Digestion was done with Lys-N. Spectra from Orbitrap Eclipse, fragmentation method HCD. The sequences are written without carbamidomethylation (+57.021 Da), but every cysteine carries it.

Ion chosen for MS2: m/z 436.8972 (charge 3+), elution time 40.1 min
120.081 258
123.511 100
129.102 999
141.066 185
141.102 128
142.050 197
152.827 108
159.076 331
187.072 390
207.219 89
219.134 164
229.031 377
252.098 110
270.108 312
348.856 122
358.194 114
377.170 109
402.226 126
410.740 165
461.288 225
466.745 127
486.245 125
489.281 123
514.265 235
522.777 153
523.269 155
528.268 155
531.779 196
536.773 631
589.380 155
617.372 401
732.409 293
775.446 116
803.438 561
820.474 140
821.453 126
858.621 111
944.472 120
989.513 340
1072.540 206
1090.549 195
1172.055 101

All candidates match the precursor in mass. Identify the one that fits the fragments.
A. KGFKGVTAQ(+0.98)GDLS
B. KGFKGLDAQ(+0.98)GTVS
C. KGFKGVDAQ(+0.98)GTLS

KGFKGVDAQ(+0.98)GTLS, option C.

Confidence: almost certain, 99%
Ions assigned: 120.081 immonium F, 141.066 internal-GT-18, 159.076 internal-GT, 187.072 internal-DA, 219.134 y2, 358.194 b7-17(2+), 402.226 b8(2+), 461.288 b4, 466.745 b9(2+), 486.245 b10-18(2+), 536.773 b11-18(2+), 589.380 a6, 617.372 b6, 732.409 b7, 775.446 a8, 803.438 b8, 989.513 b10, 1072.540 b11-18, 1090.549 b11